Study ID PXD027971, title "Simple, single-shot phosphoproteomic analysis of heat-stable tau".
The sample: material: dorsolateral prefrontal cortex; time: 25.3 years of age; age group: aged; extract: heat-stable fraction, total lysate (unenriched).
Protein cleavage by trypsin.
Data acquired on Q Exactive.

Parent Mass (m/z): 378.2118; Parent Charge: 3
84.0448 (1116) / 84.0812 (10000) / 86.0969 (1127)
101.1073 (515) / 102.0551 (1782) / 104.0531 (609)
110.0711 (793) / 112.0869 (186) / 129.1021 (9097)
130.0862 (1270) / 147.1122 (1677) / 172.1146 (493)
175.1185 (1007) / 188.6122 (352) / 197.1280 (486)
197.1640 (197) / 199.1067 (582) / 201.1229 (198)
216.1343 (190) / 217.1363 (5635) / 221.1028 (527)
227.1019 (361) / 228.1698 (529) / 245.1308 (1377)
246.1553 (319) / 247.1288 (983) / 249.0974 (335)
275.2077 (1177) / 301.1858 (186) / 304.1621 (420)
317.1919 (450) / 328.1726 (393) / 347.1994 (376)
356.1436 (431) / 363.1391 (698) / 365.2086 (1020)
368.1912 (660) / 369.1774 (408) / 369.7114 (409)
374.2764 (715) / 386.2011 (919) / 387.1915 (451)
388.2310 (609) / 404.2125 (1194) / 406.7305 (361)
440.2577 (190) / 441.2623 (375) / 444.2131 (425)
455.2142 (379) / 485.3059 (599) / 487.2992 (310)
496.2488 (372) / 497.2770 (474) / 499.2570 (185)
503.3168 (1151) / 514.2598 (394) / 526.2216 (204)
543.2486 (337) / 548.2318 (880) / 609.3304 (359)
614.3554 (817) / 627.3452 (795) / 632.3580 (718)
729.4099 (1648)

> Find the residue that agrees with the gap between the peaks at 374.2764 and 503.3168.
Spacing 129.0404 -> glutamate (E), residue mass 129.0426.

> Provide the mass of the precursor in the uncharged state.
1131.614 Da = 3 × (m/z − 1.00728).

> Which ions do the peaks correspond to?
{"E-H2O immonium": 84.0448, "K-NH3 immonium": 84.0812, "a1": 101.1073, "E immonium": 102.0551, "y1-H2O": 129.1021, "y1-NH3": 130.0862, "y1": 147.1122, "b2-NH3": 199.1067, "b2": 216.1343, "y2": 275.2077, "int PEE": 356.1436, "y6++": 365.2086, "y3": 374.2764, "b4-H2O": 386.2011, "b4-NH3": 387.1915, "b4": 404.2125, "y7-H2O++": 406.7305, "int PEEV": 455.2142, "y4-H2O": 485.3059, "y4": 503.3168, "y5-H2O": 614.3554, "y5": 632.3580, "y6": 729.4099}

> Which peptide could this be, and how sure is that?
1. KSSTPEEVKK | 0.99

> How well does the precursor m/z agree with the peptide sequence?
Computed m/z 378.2118, giving 0.0 ppm error.

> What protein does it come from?
Cofilin-1 (Cfl1, P45592, Rattus norvegicus), residues 22 to 31; the same sequence is also encoded elsewhere (other genes: 4).

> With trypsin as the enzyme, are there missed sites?
missed=2; after K1 and K9.

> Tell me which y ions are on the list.
y1, y2, y3, y4, y5 and y6.